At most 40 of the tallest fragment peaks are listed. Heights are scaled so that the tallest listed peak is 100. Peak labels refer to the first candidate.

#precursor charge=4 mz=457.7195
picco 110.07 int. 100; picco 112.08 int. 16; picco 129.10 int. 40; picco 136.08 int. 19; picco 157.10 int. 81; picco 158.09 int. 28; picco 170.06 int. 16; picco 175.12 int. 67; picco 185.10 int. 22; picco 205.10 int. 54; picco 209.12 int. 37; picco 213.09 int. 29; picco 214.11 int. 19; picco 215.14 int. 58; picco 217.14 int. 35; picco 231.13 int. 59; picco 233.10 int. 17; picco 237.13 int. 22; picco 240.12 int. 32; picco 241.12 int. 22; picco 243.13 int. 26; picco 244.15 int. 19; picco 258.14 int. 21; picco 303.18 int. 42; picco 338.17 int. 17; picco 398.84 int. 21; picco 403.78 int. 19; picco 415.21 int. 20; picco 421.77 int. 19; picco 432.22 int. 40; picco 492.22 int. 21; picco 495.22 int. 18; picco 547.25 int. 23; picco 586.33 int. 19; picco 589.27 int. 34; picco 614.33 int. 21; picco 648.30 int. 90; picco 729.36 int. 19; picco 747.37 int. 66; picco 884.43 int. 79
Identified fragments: 110.07: imm. H; 158.09: y1-NH3; 175.12: y1; 205.10: a2; 213.09: internal PD; 233.10: b2; 303.18: y2; 432.22: y3; 547.25: y4; 648.30: y5; 729.36: y6-H2O; 747.37: y6; 884.43: y7
Best hit: TMLEPDEKHVTDEQR 99%
Theoretical neutral mass: 1826.8469 Da; Explained intensity: 46%; Cleavages seen: 8 of 14; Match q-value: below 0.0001; Protein: Sugar transferases involved in lipopolysaccharide synthesis (Cgl0349, Q8NTF8); Protein positions: 67-81

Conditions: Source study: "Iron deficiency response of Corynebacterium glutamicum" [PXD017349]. Sample: Corynebacterium glutamicum ATCC 13032. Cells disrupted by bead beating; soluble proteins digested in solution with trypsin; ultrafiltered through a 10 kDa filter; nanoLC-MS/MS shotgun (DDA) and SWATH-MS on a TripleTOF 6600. For digestion, trypsin was used. The mass spectrometer used for acquisition was TripleTOF 6600.